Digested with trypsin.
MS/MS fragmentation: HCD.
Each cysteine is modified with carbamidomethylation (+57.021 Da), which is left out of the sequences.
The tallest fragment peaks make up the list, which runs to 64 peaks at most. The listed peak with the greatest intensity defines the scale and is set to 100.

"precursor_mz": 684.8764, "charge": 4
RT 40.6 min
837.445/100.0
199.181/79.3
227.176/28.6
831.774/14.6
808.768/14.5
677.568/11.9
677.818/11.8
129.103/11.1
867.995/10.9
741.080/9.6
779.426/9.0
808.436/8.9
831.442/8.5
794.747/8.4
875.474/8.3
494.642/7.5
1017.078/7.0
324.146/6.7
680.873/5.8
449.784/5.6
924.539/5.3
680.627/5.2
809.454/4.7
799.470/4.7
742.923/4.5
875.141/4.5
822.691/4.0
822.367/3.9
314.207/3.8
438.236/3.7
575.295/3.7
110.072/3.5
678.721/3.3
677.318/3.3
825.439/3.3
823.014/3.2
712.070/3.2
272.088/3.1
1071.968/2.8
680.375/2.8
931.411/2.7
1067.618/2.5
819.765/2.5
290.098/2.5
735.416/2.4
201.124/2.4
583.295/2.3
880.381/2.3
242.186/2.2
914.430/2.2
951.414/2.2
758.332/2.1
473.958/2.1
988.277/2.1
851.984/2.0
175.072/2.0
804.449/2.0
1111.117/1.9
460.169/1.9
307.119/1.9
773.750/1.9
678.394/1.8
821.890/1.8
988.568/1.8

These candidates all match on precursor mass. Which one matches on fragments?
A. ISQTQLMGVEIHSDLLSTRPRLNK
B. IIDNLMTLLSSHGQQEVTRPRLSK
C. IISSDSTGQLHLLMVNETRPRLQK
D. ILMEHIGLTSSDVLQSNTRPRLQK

C

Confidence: very strong
Peak assignments:
110.072: H immonium
129.103: y1-H2O
175.072: internal SS
199.181: a2
201.124: internal IS
227.176: b2
272.088: internal SSD-H2O
290.098: internal SSD
314.207: b3
449.784: y7++
678.394: y17+++
680.375: parent-H2O++++
680.627: parent-NH3++++
680.873: parent-NH3++++ isotope
712.070: y18+++
741.080: y19+++
742.923: y12++
779.426: y20+++
799.470: y13++
808.436: y21+++
808.768: y21+++ isotope
837.445: y22+++
867.995: y14++
875.141: y23+++
875.474: y23+++ isotope
924.539: y15++
988.568: y16++
1017.078: y17++
1111.117: y19++